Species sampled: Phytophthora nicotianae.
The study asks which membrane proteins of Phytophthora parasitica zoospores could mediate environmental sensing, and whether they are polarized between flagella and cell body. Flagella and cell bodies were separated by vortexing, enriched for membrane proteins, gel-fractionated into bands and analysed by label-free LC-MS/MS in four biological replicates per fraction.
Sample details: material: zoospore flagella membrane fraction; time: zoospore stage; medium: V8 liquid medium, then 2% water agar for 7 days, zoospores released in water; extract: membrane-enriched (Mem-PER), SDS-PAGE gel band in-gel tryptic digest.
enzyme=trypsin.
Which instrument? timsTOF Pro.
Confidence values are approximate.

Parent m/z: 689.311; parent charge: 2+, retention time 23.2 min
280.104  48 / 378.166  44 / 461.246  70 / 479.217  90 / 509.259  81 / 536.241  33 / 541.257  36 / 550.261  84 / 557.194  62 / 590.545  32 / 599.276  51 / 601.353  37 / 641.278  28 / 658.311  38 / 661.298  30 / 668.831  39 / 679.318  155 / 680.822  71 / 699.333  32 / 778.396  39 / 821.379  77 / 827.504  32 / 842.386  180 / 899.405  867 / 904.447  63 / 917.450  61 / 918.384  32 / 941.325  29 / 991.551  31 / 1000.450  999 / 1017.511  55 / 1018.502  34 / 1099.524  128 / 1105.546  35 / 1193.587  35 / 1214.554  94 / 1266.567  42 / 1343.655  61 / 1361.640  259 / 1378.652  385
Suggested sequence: YDVTGYW[+31.9898]QSAR
Confidence in the match: 90%
Lower-ranked matches: none in contention
Mods: dioxidation on W7; Chemical formula: C61H84N16O21; Bond coverage: 7 of 10; Residues the ladder does not order: Q8-R11
Ions assigned:
* 1000.450 = y8
* 899.405 = y7
* 842.386 = y6
* 679.318 = y5
* 1099.524 = y9
* 1214.554 = y10
* 479.217 = b4
* 550.261 = y9++
* 461.246 = y4
* 378.166 = b3
* 541.257 = y9-H2O++
* 536.241 = b5
* 661.298 = y5-H2O